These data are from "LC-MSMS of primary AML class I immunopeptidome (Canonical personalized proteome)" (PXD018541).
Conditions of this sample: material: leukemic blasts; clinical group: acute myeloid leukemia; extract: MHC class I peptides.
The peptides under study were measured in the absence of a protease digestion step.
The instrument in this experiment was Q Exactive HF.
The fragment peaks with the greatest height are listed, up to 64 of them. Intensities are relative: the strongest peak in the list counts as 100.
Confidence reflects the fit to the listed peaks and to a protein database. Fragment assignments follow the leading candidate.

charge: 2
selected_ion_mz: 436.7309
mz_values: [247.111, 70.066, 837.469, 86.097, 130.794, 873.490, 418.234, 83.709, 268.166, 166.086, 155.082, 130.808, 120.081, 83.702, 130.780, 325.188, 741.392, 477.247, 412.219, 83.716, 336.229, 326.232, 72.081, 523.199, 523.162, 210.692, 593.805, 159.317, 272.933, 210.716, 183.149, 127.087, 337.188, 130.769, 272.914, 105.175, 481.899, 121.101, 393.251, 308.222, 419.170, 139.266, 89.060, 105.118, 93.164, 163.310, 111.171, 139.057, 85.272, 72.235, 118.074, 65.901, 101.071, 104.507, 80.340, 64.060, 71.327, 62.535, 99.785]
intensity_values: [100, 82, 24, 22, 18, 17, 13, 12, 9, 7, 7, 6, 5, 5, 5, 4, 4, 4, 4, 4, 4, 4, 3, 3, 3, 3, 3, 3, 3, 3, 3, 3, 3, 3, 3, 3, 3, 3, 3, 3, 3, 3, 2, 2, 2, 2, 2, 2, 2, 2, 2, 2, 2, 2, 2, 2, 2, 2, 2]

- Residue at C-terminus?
  Methionine, written M.

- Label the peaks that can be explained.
  247.111 is y2 +PM; 155.082 is b2 +GP; 268.166 is b3 +L; 325.188 is b4 +G; 412.219 is b5 +S; 127.087 is a2; 70.066 is P immonium; 86.097 is L/I immonium

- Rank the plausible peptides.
  GPLGSTIPM
Assignment confidence: strong

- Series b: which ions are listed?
  b2, b3, b4 and b5.

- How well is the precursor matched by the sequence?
  Error in ppm: -0.1 (calculated m/z 436.7309).

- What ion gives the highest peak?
  The ion at m/z 247.111 is y2, corresponding to the last 2 residues (PM), charge 1+.

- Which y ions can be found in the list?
  y2.